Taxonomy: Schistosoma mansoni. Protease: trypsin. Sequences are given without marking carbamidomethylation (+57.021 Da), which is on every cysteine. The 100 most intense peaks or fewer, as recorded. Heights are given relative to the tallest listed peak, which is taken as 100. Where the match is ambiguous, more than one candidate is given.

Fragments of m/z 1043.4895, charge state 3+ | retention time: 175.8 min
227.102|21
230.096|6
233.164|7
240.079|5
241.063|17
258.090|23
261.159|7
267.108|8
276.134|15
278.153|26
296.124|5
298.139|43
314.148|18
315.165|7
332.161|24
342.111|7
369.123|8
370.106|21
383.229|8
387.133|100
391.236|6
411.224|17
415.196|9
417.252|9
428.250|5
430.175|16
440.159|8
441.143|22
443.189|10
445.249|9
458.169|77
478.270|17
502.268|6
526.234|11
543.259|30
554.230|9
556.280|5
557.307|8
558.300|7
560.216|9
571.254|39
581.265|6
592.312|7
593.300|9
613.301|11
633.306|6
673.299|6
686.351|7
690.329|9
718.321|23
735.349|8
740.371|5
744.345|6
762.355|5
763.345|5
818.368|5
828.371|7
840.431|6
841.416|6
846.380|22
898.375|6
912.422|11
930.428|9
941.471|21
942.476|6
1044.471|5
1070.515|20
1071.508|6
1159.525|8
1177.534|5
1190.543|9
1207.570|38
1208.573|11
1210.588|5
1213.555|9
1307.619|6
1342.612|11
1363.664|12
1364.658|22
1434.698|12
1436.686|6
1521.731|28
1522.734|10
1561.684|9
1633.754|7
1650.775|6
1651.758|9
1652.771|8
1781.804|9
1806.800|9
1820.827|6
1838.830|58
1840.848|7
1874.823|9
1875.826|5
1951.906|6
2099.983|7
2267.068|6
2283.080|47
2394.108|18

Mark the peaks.
278.153 -> y2, 391.236 -> y3, 478.270 -> y4, 592.312 -> y5, 840.431 -> y7, 941.471 -> y8, 1070.515 -> y9, 1207.570 -> y10, 1363.664 -> y12, 1434.698 -> y13, 1521.731 -> y14, 1650.775 -> y15, 1781.804 -> y16, 1838.830 -> y17, 1951.906 -> y18, 2283.080 -> y21, 258.090 -> b2, 387.133 -> b3, 458.169 -> b4, 571.254 -> b5, 718.321 -> b6, 846.380 -> b7, 1177.534 -> b10, 1190.543 -> y10-NH3, 1633.754 -> y15-NH3, 1820.827 -> y17-H2O, 2394.108 -> y22-NH3, 240.079 -> b2-H2O, 369.123 -> b3-H2O, 440.159 -> b4-H2O, 828.371 -> b7-H2O, 1159.525 -> b10-H2O, 230.096 -> a2, 430.175 -> a4, 543.259 -> a5, 690.329 -> a6, 227.102 -> internal PE, 233.164 -> internal LF-CO, 261.159 -> internal LF, 267.108 -> internal HE, 276.134 -> internal FQ, 298.139 -> internal PEA, 314.148 -> internal PSF-H2O, 315.165 -> internal NSI, 332.161 -> internal PSF, 411.224 -> internal PEAL, 502.268 -> internal PSFLG, 633.306 -> internal PSFLGM, 686.351 -> internal PEALFQ, 942.476 -> y8 isotope, 1208.573 -> y10 isotope, 1522.734 -> y14 isotope

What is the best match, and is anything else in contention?
1) CPEALFQPSFLGMESAGVHETTFNSIMK	99%

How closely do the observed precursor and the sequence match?
The calculated m/z equals 1043.4890; accordingly, the error equals +0.4 ppm.

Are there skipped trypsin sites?
Missed sites: 0.

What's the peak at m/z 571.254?
The annotation at m/z 571.254 is b5, which stands for the first 5 residues (CPEAL), charge 1+.

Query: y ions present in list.
y2, y3, y4, y5, y7, y8, y9, y10, y12, y13, y14, y15, y16, y17, y18 and y21.